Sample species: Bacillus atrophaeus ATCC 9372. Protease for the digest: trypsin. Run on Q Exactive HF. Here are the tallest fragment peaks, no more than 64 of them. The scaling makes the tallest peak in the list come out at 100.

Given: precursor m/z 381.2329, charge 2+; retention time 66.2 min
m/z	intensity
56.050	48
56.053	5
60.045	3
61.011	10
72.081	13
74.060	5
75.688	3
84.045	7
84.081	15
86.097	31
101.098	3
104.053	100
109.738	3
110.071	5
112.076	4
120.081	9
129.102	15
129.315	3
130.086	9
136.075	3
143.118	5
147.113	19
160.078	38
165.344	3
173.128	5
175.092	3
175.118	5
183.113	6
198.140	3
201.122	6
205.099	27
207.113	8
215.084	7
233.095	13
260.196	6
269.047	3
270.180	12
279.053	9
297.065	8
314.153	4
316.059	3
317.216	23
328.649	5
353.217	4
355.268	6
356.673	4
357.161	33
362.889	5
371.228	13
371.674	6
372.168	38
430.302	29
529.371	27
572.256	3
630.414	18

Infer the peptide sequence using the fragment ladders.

Since the precursor at m/z 381.2329 has charge 2+, its neutral mass is 760.451 Da.

From a start of water plus a proton (19.018), the y ions read from the C-terminal end:
y1 147.113: +128.095 = K
y2 260.196: +113.083 = L/I
y3 317.216: +57.020 = G
y4 430.302: +113.086 = L/I
y5 529.371: +99.069 = V
y6 630.414: +101.043 = T
From the last y ion to the intact peptide (MH+): 131.04 = M

The peptide assignment is MTVLGIK, for which the calculated mass is 760.452 Da. The mass differences alone cannot distinguish L from I.

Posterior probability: 99%
Fragment assignments: {"y1": 147.113, "y2": 260.196, "y3": 317.216, "y4": 430.302, "y5": 529.371, "y6": 630.414, "b2": 233.095, "y1-H2O": 129.102, "y1-NH3": 130.086, "b2-H2O": 215.084, "b3-H2O": 314.153, "a2": 205.099, "internal-TV-CO": 173.128, "internal-TV-H2O": 183.113, "internal-TV": 201.122, "internal-VLG": 270.180, "internal-TVLG": 371.228, "V immonium": 72.081, "T immonium": 74.060, "K-NH3 immonium": 84.081, "L/I immonium": 86.097, "M immonium": 104.053}